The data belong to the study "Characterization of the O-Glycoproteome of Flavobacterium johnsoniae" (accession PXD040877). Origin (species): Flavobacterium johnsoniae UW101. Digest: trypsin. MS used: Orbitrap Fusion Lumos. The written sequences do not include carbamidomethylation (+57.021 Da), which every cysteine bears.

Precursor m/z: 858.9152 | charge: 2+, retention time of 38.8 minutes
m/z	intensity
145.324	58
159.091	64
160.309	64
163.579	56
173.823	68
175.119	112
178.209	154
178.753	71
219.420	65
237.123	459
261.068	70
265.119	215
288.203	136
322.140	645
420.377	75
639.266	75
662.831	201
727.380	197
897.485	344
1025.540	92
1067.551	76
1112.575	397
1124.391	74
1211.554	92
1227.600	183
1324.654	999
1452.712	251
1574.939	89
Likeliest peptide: TYGAPDSQGIYFELR
ID confidence: very strong
PTMs: none
Calculated mass: 1715.8155 Da
Error: +0.2 ppm
Intensity explained: 79%
Backbone bonds with an ion: 10 of 14
Source protein: Hypothetical lipoprotein (Fjoh_0069, A5FNV5)
Residues the ladder does not order: T1-Y2, G9-I10, Y11-E13
Assigned peaks:
m/z 175.119: y1
m/z 288.203: y2
m/z 727.380: y5
m/z 897.485: y7
m/z 1025.540: y8
m/z 1112.575: y9
m/z 1227.600: y10
m/z 1324.654: y11
m/z 662.831: y11++
m/z 1452.712: y13
m/z 265.119: b2
m/z 322.140: b3
m/z 237.123: a2